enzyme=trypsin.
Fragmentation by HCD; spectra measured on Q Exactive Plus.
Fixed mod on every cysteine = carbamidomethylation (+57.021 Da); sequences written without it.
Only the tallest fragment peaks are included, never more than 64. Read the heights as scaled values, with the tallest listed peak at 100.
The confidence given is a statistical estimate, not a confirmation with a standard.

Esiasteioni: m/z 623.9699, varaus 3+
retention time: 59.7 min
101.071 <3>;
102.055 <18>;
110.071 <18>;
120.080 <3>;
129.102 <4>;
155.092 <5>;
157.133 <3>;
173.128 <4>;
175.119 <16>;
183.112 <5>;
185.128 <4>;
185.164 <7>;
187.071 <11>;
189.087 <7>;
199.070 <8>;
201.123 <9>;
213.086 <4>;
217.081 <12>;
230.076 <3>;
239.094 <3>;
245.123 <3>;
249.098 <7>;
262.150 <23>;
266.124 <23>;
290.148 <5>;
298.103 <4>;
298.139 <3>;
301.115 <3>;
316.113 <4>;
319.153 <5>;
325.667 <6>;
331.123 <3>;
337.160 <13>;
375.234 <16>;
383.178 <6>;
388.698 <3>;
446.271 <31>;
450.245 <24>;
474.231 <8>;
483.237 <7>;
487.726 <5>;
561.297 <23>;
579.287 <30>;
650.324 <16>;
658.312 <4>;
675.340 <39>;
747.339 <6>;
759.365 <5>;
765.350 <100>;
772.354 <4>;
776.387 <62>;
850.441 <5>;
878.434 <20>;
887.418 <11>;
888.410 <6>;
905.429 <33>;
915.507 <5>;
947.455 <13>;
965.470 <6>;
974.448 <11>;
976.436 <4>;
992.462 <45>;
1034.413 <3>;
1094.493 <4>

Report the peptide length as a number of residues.
The peptide has 17 residues.

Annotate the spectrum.
101.071 -> Q immonium; 102.055 -> E immonium; 110.071 -> H immonium; 157.133 -> internal-AI-CO; 173.128 -> internal-LS-CO; 175.119 -> y1; 183.112 -> internal-LS-H2O; 185.128 -> internal-AI; 187.071 -> internal-AD; 189.087 -> internal-SE-CO; 199.070 -> internal-SE-H2O; 201.123 -> internal-LS; 217.081 -> internal-SE; 230.076 -> internal-ND; 245.123 -> y2-NH3; 249.098 -> b2-NH3; 262.150 -> y2; 266.124 -> b2; 290.148 -> b5++; 298.103 -> internal-EAD-H2O; 301.115 -> internal-NDA; 316.113 -> internal-EAD; 319.153 -> b3-H2O; 325.667 -> b6++; 331.123 -> internal-TND; 337.160 -> b3; 375.234 -> y3; 383.178 -> b7++; 388.698 -> y7++; 446.271 -> y4; 450.245 -> b4; 474.231 -> b9-H2O++; 483.237 -> b9++; 487.726 -> y9-H2O++; 561.297 -> y5; 579.287 -> b5; 650.324 -> b6; 658.312 -> y6-NH3; 675.340 -> y6; 747.339 -> b7-H2O; 759.365 -> y7-NH3; 765.350 -> b7; 776.387 -> y7; 850.441 -> a8; 878.434 -> b8; 887.418 -> y8-H2O; 888.410 -> y8-NH3; 905.429 -> y8; 947.455 -> b9-H2O; 965.470 -> b9; 974.448 -> y9-H2O; 992.462 -> y9

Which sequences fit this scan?
1) HQAIEADLSETNDALSR: 99%

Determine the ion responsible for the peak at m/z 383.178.
Ion b7++ is the peak at m/z 383.178: the first 7 residues (HQAIEAD), charge 2+.

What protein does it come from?
Enhancer of mRNA-decapping protein 4 C-terminal domain-containing protein (AXG93_4421s1190, A0A176WFF4), residues 790 to 806 (shared; other genes: 1).

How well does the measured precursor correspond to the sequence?
With a calculated m/z of 623.9694, the error comes to +0.8 ppm.

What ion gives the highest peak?
Assignment for m/z 765.350: b7, i.e. the first 7 residues (HQAIEAD), charge 1+.